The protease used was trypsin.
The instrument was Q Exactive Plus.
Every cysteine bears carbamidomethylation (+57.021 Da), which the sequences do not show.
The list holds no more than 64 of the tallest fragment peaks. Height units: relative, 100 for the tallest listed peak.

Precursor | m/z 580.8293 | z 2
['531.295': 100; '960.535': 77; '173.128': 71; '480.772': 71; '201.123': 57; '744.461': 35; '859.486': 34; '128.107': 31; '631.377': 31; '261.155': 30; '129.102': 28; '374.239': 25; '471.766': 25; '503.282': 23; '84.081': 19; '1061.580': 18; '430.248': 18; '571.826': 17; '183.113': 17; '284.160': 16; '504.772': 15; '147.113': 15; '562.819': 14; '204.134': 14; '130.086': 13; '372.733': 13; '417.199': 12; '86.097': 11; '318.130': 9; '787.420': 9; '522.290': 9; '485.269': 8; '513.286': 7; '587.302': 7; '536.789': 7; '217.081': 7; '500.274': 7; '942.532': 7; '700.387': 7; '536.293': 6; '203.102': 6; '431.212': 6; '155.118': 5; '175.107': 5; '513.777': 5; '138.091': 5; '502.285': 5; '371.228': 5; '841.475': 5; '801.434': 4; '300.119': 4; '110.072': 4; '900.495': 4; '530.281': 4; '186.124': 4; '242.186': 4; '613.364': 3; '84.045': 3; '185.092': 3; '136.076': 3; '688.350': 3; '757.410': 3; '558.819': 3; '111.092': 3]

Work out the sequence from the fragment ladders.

At charge 2+, a precursor m/z of 580.8293 gives a neutral mass of 1159.644 Da.

For the y series, read from the C-terminus and start from water plus a proton (19.018):
y1 147.113: +128.095 = K
y2 204.134: +57.021 = G
y3 261.155: +57.021 = G
y4 374.239: +113.084 = L/I
y5 503.282: +129.043 = E
y6 631.377: +128.095 = K
y7 744.461: +113.084 = L/I
y8 859.486: +115.025 = D
y9 960.535: +101.049 = T
y10 1061.580: +101.045 = T
Gap from the last y ion to MH+: 99.07 = V

Reading from the N-terminal end, the b series starts at a proton (1.007):
b2 201.123: +200.116 = maybe L/I + S, or T + V; order not shown
b4 417.199: +216.076 = maybe D + T, or E + S; order not shown
b5 530.281: +113.082 = L/I
b7 787.420: +257.139 = maybe E + K, or R + T; order not shown
b8 900.495: +113.075 = L/I
The gap from the last b ion to the whole peptide (MH+, less water) is 242.15, which corresponds to maybe E + L/I, or K + N; order not shown

Spectrum assigned to VTTDLKEIGGK (calc. 1159.645 Da). The mass differences alone cannot distinguish L from I.

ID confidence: firm, 99%
Fragment annotation:
m/z 84.045: imm. E-H2O
m/z 84.081: imm. K-NH3
m/z 86.097: imm. L/I
m/z 129.102: y1-H2O+
m/z 130.086: y1-NH3+
m/z 147.113: y1+
m/z 173.128: a2+
m/z 175.107: int TT-CO
m/z 183.113: b2-H2O+
m/z 185.092: int TT-H2O
m/z 186.124: y2-H2O+
m/z 201.123: b2+
m/z 203.102: int TT
m/z 204.134: y2+
m/z 217.081: int TD
m/z 242.186: int LK
m/z 261.155: y3+
m/z 284.160: b3-H2O+
m/z 300.119: int TTD-H2O
m/z 318.130: int TTD
m/z 371.228: int LKE
m/z 372.733: y7++
m/z 374.239: y4+
m/z 417.199: b4+
m/z 430.248: y8++
m/z 431.212: int TTDL
m/z 471.766: y9-H2O++
m/z 480.772: y9++
m/z 485.269: y5-H2O+
m/z 502.285: a5+
m/z 503.282: y5+
m/z 522.290: y10-H2O++
m/z 530.281: b5+
m/z 531.295: y10++
m/z 571.826: parent-H2O++
m/z 613.364: y6-H2O+
m/z 631.377: y6+
m/z 744.461: y7+
m/z 787.420: b7+
m/z 841.475: y8-H2O+
m/z 859.486: y8+
m/z 900.495: b8+
m/z 942.532: y9-H2O+
m/z 960.535: y9+
m/z 1061.580: y10+